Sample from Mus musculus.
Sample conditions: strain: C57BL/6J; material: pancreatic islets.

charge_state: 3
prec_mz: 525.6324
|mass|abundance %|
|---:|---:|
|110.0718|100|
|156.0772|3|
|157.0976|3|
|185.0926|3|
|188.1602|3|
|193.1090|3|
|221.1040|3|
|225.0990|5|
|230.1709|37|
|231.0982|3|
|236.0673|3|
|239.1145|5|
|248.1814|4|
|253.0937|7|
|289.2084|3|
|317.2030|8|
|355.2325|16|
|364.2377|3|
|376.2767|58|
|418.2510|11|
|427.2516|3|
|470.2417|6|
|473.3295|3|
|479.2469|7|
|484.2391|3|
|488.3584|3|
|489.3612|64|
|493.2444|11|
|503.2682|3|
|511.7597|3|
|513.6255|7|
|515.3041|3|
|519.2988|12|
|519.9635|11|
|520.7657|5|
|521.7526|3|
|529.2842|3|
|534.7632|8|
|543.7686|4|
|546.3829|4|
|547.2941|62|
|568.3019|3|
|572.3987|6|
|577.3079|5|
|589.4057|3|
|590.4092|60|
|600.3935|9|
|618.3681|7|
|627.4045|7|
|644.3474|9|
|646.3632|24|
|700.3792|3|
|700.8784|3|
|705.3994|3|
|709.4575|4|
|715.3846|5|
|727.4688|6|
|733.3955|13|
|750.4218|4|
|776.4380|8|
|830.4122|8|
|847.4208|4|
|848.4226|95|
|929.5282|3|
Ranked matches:
1. (+229.16)-STEVSN(+0.98)HTLK(+229.16): confident, 99%
Calculated mass: 1573.8717 Da
Mass error: +2.3 ppm
Intensity explained: 82%
Taxon: Mus musculus
Matched peaks:
110.0718: imm. H
221.1040: HT-H2O internal
225.0990: N(+0.98)H-CO internal
230.1709: intact tag
231.0982: TE internal
239.1145: HT internal
253.0937: N(+0.98)H internal
289.2084: a1
317.2030: b1
355.2325: y4-H2O++
364.2377: y4++
376.2767: y1
418.2510: b2
484.2391: b7-H2O++
489.3612: y2
493.2444: b7++
519.2988: a3
529.2842: b3-H2O
534.7632: b8-H2O++
543.7686: b8++
547.2941: b3
572.3987: y3-H2O
590.4092: y3
618.3681: a4
646.3632: b4
705.3994: a5
709.4575: y4-H2O
715.3846: b5-H2O
727.4688: y4
733.3955: b5
830.4122: b6-H2O
848.4226: b6
929.5282: y6